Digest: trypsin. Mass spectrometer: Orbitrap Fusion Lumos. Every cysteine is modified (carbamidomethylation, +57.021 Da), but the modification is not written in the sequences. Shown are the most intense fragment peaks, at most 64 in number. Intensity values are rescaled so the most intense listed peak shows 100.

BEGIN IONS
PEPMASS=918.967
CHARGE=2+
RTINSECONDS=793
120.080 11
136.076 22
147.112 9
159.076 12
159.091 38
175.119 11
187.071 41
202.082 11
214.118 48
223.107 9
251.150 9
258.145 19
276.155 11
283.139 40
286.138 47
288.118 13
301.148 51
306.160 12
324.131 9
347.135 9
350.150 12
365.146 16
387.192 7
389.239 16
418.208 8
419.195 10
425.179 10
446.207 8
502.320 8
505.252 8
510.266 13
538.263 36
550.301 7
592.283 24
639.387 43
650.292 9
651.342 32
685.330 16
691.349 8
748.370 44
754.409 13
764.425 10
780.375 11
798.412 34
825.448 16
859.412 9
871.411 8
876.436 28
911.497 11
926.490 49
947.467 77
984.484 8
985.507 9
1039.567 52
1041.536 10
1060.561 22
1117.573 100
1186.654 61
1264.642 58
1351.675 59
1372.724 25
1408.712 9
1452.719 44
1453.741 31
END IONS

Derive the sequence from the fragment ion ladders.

Precursor neutral mass is 1835.919 Da (m/z 918.967, charge state 2+).

y ladder, starting at 19.018 for water plus a proton, read from the C-terminus:
y1 175.119: +156.101 = R
y 505.252: +330.133 = a gap of unknown composition
y 592.283: +87.031 = S
y 691.349: +99.066 = V
y 748.370: +57.021 = G
y 876.436: +128.066 = Q
y 947.467: +71.031 = A
y 1060.561: +113.094 = L/I
y 1117.573: +57.012 = G
y 1264.642: +147.069 = F
y 1351.675: +87.033 = S
y 1452.719: +101.044 = T
MH+ minus the last y ion: 384.21 = a gap of unknown composition

b ladder as read from the N-terminus, with a proton (1.007) as the base:
b 187.071: +186.064 = maybe W, or A + D, or E + G; order not shown
b 286.138: +99.067 = V

Joining the ladders at b 286.138 and y 1452.719: 99.08 = V

Result: [186.064 Da]VVTSFGLAQGVS[330.133 Da]R, incomplete where a mass is shown. L is written for L/I.

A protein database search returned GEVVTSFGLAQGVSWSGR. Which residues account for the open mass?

GE weighs 186.064, for the gap of 186.064.
WSG weighs 330.133, for the gap of 330.133.
Total: 1835.917 Da calculated, 1835.919 Da from the precursor.

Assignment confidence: secure
Matched peaks:
- y1+, 175.12
- y4+, 505.25
- y5+, 592.28
- y6+, 691.35
- y7+, 748.37
- y8+, 876.44
- y9+, 947.47
- y10+, 1060.56
- y11+, 1117.57
- y12+, 1264.64
- y13+, 1351.68
- y14+, 1452.72
- b2+, 187.07
- b3+, 286.14
- y8-NH3+, 859.41
- a2+, 159.08
- a3+, 258.15
- imm F, 120.08
- imm W, 159.09